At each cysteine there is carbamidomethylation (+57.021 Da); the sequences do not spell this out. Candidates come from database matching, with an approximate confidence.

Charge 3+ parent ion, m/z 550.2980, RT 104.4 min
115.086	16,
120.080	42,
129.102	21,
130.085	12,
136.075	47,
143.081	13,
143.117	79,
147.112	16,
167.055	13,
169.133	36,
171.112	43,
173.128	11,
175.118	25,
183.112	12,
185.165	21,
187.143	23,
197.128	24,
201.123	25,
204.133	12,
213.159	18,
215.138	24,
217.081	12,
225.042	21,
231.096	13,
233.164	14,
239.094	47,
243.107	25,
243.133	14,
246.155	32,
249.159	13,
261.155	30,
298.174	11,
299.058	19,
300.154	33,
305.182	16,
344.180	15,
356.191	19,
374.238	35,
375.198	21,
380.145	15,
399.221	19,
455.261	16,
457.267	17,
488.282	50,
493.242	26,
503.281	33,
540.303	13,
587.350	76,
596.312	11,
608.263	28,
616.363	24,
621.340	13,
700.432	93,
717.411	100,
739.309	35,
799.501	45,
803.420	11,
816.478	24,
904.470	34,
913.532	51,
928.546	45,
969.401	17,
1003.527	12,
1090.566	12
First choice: AASEYLTPVTLELGGK
How sure: 99%
Theoretical neutral mass: 1647.8720 Da
Matched intensity: 29%
Backbone bonds with an ion: 10 of 15
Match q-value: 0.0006
Neutral mass: 1647.872 Da
Stretches of unproven order: S3-T7
Identified fragments: [(115.086, "a2"), (129.102, "y1-H2O"), (130.085, "y1-NH3"), (136.075, "Imm-Y"), (143.081, "b2"), (147.112, "y1"), (204.133, "y2"), (261.155, "y3"), (298.174, "int. TPV"), (344.180, "int. TLE"), (374.238, "y4"), (380.145, "int. SEY"), (457.267, "y9²⁺"), (503.281, "y5"), (540.303, "int. PVTLE"), (616.363, "y6"), (717.411, "y7"), (816.478, "y8"), (913.532, "y9")]
Looks chimeric with: GIEVLVLEAR [z=2] - b2 171.112, y1 175.118, y2 246.155, b3 300.154, y3 375.198, b4 399.221, y4 488.282, y5 587.350, y6 700.432, y7 799.501, y8 928.546

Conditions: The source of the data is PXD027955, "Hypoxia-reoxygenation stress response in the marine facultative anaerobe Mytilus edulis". Sample: Mytilus edulis. Cleaved with trypsin. Analysis was carried out on Q Exactive.